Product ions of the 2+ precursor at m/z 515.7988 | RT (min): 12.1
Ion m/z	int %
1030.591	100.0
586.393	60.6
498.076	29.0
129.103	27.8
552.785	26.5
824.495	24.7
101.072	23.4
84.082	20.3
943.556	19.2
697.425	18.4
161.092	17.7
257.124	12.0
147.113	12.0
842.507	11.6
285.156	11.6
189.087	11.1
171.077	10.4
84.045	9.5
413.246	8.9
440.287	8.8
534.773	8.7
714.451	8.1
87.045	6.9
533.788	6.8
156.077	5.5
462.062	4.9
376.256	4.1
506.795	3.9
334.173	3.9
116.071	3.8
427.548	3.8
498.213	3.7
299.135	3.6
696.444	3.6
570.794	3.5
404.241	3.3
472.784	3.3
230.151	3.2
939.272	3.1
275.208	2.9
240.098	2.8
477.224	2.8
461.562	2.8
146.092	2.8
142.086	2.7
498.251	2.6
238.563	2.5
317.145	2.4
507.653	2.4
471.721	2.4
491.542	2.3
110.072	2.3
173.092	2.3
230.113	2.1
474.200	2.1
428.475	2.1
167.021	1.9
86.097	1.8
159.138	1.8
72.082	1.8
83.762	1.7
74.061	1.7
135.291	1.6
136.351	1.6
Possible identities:
1) STQQPLTKK - 99%
PTMs: none
Mass error: +1.2 ppm
Matched intensity: 69%
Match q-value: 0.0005
Protein match: Tyrosine-protein kinase Fes/Fps (FES, P07332)
Location: 532-540
Taxon: Homo sapiens
Observed mass: 1029.583 Da
Fragment matches:
- immonium T, 74.061
- immonium Q-NH3, 84.045
- immonium K-NH3, 84.082
- immonium L/I, 86.097
- immonium Q, 101.072
- y1-H2O, 129.103
- y1, 147.113
- a2, 161.092
- b2-H2O, 171.077
- b2, 189.087
- y2, 275.208
- b3-H2O, 299.135
- b3, 317.145
- y3, 376.256
- y7-NH3++, 413.246
- PLTK internal, 440.287
- precursor-H2O++, 506.795
- y5, 586.393
- y6-H2O, 696.444
- y6-NH3, 697.425
- y6, 714.451
- y7-H2O, 824.495
- y7, 842.507
- y8, 943.556
- precursor, 1030.591

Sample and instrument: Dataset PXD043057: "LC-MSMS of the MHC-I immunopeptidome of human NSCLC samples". The sample was taken from Homo sapiens. Recorded for this sample: material: lung tumor tissue; clinical group: non-small cell lung carcinoma; extract: MHC class I immunoprecipitation (W6/32), eluted peptides. Sample preparation did not include digestion with a protease. For these measurements the instrument was orbitrap.